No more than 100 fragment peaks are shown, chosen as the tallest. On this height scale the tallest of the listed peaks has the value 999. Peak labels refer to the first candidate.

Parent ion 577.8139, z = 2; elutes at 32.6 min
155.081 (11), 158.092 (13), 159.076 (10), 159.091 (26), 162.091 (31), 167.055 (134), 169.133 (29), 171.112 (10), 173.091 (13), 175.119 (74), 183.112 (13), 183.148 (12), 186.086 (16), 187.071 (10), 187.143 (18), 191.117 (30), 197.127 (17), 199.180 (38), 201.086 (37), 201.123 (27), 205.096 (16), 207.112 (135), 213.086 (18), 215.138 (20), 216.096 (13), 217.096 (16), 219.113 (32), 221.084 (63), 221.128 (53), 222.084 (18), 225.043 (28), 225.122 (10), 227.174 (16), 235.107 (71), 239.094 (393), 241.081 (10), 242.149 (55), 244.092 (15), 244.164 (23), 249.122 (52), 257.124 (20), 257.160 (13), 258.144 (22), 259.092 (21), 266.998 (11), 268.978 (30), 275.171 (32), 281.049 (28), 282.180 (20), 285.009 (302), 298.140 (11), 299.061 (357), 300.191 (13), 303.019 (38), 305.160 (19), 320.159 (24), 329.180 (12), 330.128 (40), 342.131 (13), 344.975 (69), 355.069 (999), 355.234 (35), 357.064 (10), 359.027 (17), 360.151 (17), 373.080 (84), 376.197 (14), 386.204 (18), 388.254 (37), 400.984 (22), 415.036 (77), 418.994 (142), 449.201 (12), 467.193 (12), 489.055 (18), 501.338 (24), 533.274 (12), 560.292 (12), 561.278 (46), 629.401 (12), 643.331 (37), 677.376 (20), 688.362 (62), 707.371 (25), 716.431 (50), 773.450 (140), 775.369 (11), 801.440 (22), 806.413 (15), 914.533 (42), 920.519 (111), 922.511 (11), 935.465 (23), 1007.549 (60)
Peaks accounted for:
275.171  y2+ +QK
388.254  y3+ +L
501.338  y4+ +L
629.401  y5+ +Q
716.431  y6+ +S
773.450  y7+ +G
920.519  y8+ +F
1007.549  y9+ +S
235.107  b2+ +FS
257.160  y2-H2O+
258.144  y2-NH3+
217.096  b2-H2O+
207.112  a2+
Top hit: FSFGSQLLQK
Confidence: fairly high, 90%
Modifications: none
Molecular formula: C54H83N13O15
Monoisotopic mass: 1153.6132 Da
Explained intensity: 15%

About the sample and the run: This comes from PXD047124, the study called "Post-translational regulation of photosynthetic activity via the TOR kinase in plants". Material from Nicotiana benthamiana was analysed. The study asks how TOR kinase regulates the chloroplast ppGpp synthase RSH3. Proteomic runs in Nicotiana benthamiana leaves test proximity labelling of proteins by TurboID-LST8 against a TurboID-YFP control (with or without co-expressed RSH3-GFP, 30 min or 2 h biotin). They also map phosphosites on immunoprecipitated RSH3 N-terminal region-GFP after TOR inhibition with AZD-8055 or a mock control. Sample conditions: material: leaf; treatment: biotin labelling; time: 2 h; extract: streptavidin enrichment of biotinylated proteins. Protease used: trypsin. Acquisition: HCD on Q Exactive.